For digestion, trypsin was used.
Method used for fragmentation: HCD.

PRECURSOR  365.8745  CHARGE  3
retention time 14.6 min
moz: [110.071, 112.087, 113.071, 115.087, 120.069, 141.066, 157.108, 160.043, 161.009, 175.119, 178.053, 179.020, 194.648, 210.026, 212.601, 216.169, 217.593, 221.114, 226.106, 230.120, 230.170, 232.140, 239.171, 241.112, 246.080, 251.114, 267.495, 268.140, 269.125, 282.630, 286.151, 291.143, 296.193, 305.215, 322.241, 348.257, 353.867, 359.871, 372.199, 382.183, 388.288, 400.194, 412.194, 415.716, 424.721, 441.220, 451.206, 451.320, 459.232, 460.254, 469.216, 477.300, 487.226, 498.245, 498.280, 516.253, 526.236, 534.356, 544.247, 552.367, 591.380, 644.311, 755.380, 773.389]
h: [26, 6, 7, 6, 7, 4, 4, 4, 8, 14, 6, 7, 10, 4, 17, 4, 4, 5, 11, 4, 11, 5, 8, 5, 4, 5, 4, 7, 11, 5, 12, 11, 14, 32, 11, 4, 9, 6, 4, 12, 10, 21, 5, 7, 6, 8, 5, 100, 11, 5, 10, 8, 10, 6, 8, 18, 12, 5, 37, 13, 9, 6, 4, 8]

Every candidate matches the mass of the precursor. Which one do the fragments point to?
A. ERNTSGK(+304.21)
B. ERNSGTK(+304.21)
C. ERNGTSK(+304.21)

Answer B: ERNSGTK(+304.21).

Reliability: near certain, 98%
Assigned peaks: 451.320 y1+; 544.247 b5+; 305.215 cleaved tag; 400.194 b3+; 516.253 a5+; 296.193 y3-H2O++; 552.367 y2+; 382.183 b3-H2O+; 526.236 b5-H2O+; 286.151 b2+; 459.232 a4+; 269.125 b2-NH3+; 469.216 b4-H2O+; 487.226 b4+; 591.380 y3-H2O+; 268.140 b2-H2O+; 359.871 precursor-H2O+++; 112.087 R-NH3 immonium; 534.356 y2-H2O+; 372.199 a3+